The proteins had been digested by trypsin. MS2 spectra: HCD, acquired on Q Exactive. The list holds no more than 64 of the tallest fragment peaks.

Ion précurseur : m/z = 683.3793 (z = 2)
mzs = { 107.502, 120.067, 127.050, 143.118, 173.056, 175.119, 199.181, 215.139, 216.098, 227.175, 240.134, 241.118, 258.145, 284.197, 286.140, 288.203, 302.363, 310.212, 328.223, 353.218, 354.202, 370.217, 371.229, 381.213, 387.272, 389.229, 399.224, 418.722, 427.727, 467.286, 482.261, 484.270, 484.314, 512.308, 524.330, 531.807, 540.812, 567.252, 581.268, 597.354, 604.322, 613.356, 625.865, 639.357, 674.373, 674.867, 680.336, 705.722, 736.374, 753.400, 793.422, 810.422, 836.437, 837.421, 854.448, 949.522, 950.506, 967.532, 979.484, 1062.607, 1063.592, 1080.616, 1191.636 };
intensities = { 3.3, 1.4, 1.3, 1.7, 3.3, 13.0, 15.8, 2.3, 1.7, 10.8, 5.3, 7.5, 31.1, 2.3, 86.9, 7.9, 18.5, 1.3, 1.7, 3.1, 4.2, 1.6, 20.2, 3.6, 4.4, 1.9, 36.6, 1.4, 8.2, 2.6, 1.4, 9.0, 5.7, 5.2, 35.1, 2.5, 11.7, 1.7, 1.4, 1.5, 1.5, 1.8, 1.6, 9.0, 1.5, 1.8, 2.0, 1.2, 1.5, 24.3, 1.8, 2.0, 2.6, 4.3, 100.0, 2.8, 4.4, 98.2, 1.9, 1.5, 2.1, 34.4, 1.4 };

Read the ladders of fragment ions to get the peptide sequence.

Converting the precursor at m/z 683.3793 (2+) to neutral mass gives 1364.744 Da.

y ladder, starting at 19.018 for water plus a proton, read from the C-terminus:
y1 175.119: +156.101 = R
y2 288.203: +113.084 = L/I
y3 387.272: +99.069 = V
y4 524.330: +137.058 = H
y5 639.357: +115.027 = D
y6 753.400: +114.043 = N
y7 854.448: +101.048 = T
y8 967.532: +113.084 = L/I
y9 1080.616: +113.084 = L/I
How far from the last y ion to MH+? 285.14 = possibly E + R, or V + W (order not shown)

b series, reading in from the N-terminus, initial value a proton (1.007):
b2 173.056: +172.049 = possibly D + G (order not shown)
b3 286.140: +113.084 = L/I
b4 399.224: +113.084 = L/I
b5 512.308: +113.084 = L/I
b6 613.356: +101.048 = T
b(n) 979.484: +366.128 = an unresolved gap
b(n) 1191.636: +212.152 = possibly L/I + V (order not shown)
Between the last b ion and the whole peptide (MH+ - H2O): 156.10 = R

What the steps support is <172.049>LLLTNDHVLR; they leave the rest open. L is written for L/I.

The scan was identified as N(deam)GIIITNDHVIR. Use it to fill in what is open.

N(deam)G accounts for the 172.049 gap (calc. 172.048).
Its calculated mass is 1364.741 Da, and the precursor gives 1364.744.

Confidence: near certain, 99%
Peak assignments:
175.119  y1 +R
288.203  y2 +I
387.272  y3 +V
524.330  y4 +H
639.357  y5 +D
753.400  y6 +N
854.448  y7 +T
427.727  y7(2+)
967.532  y8 +I
484.270  y8(2+)
1080.616  y9 +I
540.812  y9(2+)
597.354  y10(2+) +I
625.865  y11(2+) +G
173.056  b2 +N(deam)G
286.140  b3 +I
399.224  b4 +I
512.308  b5 +I
613.356  b6 +T
979.484  b9 +NDH
1191.636  b11 +VI
736.374  y6-NH3
836.437  y7-H2O
837.421  y7-NH3
418.722  y7-H2O(2+)
949.522  y8-H2O
950.506  y8-NH3
1062.607  y9-H2O
1063.592  y9-NH3
531.807  y9-H2O(2+)
381.213  b4-H2O
258.145  a3
371.229  a4
484.314  a5
674.373  precursor-H2O(2+)
674.867  precursor-NH3(2+)
199.181  int. II-CO
215.139  int. IT
216.098  int. TN
227.175  int. II
284.197  int. GII
310.212  int. IIT-H2O
328.223  int. IIT